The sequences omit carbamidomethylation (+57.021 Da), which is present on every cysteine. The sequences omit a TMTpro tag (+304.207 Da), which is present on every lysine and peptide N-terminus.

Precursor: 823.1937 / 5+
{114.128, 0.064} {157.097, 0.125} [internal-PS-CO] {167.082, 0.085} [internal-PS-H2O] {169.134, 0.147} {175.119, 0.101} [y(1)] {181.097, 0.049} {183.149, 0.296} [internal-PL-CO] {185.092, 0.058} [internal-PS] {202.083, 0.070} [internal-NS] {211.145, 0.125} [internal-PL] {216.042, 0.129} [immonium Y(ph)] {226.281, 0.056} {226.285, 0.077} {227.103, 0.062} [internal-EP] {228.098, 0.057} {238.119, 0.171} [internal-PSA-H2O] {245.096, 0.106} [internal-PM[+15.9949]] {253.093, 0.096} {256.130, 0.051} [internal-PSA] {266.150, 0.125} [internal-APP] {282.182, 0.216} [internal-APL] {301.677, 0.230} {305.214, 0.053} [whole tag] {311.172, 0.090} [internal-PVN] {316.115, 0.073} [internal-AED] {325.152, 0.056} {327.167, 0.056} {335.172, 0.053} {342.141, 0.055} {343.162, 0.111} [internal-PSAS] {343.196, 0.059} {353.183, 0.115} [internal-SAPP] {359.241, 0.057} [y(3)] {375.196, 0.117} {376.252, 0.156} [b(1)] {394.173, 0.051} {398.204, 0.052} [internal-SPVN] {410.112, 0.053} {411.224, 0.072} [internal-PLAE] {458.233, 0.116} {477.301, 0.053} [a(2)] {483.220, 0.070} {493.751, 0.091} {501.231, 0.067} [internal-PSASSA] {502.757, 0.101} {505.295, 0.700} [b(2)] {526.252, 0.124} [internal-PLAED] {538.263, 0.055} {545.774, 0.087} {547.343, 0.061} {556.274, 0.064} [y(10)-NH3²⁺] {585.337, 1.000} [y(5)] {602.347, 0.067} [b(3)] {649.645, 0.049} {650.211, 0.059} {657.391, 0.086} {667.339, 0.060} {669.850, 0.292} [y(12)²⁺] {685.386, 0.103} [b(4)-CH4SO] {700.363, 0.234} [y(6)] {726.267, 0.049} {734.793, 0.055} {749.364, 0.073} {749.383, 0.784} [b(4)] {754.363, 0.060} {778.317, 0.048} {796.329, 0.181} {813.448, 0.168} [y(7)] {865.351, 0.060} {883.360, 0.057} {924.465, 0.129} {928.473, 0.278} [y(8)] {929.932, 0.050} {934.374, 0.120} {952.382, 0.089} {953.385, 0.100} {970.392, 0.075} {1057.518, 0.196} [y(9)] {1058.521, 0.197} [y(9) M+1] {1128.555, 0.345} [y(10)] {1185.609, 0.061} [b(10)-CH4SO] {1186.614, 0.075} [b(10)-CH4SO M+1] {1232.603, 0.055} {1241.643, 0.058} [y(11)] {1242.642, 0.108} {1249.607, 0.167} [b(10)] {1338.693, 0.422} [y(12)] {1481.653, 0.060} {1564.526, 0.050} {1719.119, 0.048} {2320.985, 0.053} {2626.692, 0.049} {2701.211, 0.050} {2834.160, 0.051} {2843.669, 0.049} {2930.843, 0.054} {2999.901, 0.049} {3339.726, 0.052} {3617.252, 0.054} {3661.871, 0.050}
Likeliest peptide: AEPM[+15.9949]PSASSAPPASSLY[+79.9663]SSPVNSSAPLAEDIDPELAR, probability 55% / AEPM[+15.9949]PSASSAPPASSLYSS[+79.9663]PVNSSAPLAEDIDPELAR, probability 15% / something unlisted, probability 30%
The site of the modification is ambiguous.
Measured neutral mass: 4110.932 Da

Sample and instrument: Sample from Homo sapiens. Experimental condition: material: cultured cancer cells; medium: RPMI-1640 with 10% FBS; extract: phosphotyrosine peptide immunoprecipitation then Fe-NTA enrichment. Digested with trypsin. Recorded with HCD fragmentation (instrument: Orbitrap Exploris 480).